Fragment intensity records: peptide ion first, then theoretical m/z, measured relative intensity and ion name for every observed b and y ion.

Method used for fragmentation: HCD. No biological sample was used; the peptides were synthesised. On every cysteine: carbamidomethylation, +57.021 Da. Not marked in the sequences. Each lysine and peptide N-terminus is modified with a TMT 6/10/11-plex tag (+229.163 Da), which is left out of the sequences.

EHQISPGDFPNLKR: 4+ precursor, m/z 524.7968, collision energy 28
175.119: 2 <y1>
248.639: 3 <b2²⁺>
312.669: 88 <b3²⁺>
359.213: 4 <b1>
369.211: 24 <b4²⁺>
412.727: 36 <b5²⁺>
424.914: 31 <y9³⁺>
428.782: 3 <y5²⁺>
453.924: 5 <y10³⁺>
461.253: 1 <b6²⁺>
496.272: 33 <b2>
502.316: 49 <y6²⁺>
547.277: 5 <b8²⁺>
559.830: 3 <y7²⁺>
588.340: 14 <y8²⁺>
624.330: 16 <b3>
636.867: 100 <y9²⁺>
680.383: 64 <y10²⁺>
736.925: 13 <y11²⁺>
737.414: 16 <b4>
824.446: 4 <b5>

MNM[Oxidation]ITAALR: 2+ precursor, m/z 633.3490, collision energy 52
175.119: 100 <y1>
288.203: 8 <y2>
359.240: 6 <y3>
361.211: 36 <b1>
430.277: 33 <y4>
475.254: 52 <b2>
531.325: 7 <y5>
622.289: 6 <b3>
644.409: 7 <y6>

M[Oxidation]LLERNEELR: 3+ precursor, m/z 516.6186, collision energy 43
175.119: 100 <y1>
288.203: 92 <y2>
377.206: 18 <b1>
408.720: 10 <y6²⁺>
417.246: 17 <y3>
473.241: 4 <y7²⁺>
490.290: 7 <b2>
529.783: 4 <y8²⁺>
546.288: 14 <y4>
566.305: 1 <b7²⁺>
586.325: 4 <y9²⁺>
660.331: 26 <y5>

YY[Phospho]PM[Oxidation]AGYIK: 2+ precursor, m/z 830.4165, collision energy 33
376.276: 84 <y1>
393.234: 59 <b1>
489.360: 26 <y2>
512.789: 6 <y7²⁺>
636.263: 100 <b2>
652.423: 12 <y3>
709.445: 28 <y4>
733.316: 3 <b3>
780.482: 23 <y5>
880.351: 6 <b4>
951.388: 6 <b5>
1008.410: 4 <b6>
1024.570: 30 <y7>
1171.473: 6 <b7>
1267.599: 5 <y8>
1284.557: 9 <b8>

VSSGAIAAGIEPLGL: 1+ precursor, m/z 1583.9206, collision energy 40
132.102: 1 <y1>
189.123: 2 <y2>
302.207: 2 <y3>
329.239: 36 <b1>
399.260: 4 <y4>
416.271: 21 <b2>
503.303: 16 <b3>
560.324: 60 <b4>
631.361: 100 <b5>
744.445: 43 <b6>
815.482: 35 <b7>
886.520: 15 <b8>
943.541: 18 <b9>
1056.625: 1 <b10>